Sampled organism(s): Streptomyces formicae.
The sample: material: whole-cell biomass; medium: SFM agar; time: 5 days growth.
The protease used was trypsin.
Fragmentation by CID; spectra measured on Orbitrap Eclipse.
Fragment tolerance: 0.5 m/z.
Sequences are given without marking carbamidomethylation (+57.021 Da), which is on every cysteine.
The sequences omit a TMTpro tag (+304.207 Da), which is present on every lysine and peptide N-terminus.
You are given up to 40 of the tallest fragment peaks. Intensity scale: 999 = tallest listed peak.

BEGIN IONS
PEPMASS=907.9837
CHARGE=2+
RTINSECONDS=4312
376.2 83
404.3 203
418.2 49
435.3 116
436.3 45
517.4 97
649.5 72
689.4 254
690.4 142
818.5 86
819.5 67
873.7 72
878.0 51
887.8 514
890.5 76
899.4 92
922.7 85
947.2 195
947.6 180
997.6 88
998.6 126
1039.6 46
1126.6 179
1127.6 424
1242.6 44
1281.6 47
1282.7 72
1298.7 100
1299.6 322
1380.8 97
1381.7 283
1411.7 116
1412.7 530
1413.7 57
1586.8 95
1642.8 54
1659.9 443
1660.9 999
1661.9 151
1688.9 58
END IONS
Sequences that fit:
1. VIGDEGYGSVVPYR: strong, 90%
Chemical formula: C76[13C]7H128N18[15N]2O25 | Calculated mass: 1813.9535 Da | Explained intensity: 24% | Bonds covered: 5 of 13 | Protein match: Oxidoreductase (KY5_6677, A0A291QJS7) | Species: Streptomyces formicae | Neutral mass: 1813.953 Da | Order not fixed by the main ion series: G3-D4, G6-V11, P12-R14
Peak identities: 689.4: b4 | 404.3: b1 | 1126.6: y10 | 690.4: b4 isotope | 1411.7: y13 | 435.3: y3 | 1298.7: y12 | 517.4: b2 | 1380.8: b11 | 997.6: y9 | 818.5: b5 | 376.2: a1 | 418.2: y3-NH3 | 436.3: y3 isotope